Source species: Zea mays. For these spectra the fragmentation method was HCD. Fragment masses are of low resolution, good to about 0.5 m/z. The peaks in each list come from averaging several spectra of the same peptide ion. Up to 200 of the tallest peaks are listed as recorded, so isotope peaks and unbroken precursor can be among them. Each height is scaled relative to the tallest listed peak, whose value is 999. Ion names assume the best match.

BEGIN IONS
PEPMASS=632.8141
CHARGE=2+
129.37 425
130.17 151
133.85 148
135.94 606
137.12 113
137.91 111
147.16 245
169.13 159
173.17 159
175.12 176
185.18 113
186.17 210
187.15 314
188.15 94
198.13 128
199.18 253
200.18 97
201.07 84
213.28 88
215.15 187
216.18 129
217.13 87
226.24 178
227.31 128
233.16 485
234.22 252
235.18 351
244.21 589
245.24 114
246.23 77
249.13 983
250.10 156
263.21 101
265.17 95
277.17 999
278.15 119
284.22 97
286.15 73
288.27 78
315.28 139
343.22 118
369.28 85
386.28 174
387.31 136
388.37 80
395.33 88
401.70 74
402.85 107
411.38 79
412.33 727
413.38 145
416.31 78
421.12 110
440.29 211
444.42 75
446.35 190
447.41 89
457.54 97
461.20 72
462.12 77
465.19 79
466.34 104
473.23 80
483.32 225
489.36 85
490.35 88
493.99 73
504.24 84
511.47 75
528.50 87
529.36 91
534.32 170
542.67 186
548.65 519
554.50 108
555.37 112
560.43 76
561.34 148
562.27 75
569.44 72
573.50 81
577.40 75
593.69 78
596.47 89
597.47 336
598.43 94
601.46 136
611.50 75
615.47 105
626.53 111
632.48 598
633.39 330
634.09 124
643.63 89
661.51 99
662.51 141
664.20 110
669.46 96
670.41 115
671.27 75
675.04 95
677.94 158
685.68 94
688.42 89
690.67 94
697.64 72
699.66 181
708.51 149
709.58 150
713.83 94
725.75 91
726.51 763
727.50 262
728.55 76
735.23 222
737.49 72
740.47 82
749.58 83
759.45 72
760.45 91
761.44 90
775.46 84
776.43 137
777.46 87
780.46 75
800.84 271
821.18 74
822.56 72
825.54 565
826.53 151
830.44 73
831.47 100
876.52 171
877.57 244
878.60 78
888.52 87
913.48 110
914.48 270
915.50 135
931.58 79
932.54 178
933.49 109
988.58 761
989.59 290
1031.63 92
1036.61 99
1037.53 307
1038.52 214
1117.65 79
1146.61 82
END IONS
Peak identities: 277.17 (b2) | 249.13 (a2) | 726.51 (y7) | 988.58 (y9) | 412.33 (y4) | 244.21 (y2) | 825.54 (y8) | 597.47 (y6) | 989.59 (y9 13C) | 727.50 (y7 13C) | 147.16 (y1) | 483.32 (y5) | 440.29 (b3) | 226.24 (y2-H2O) | 826.53 (y8 13C) | 413.38 (y4 13C) | 315.28 (y3) | 466.34 (y5-NH3) | 598.43 (y6 13C) | 395.33 (y4-NH3) | 1117.65 (y10)
Peptide matches:
  FEYVENAPAPK (confidence 99%)
PTMs: none | Elemental formula: C59H85N13O18 | Calculated mass: 1263.6136 Da | Cleavages seen: 10 of 10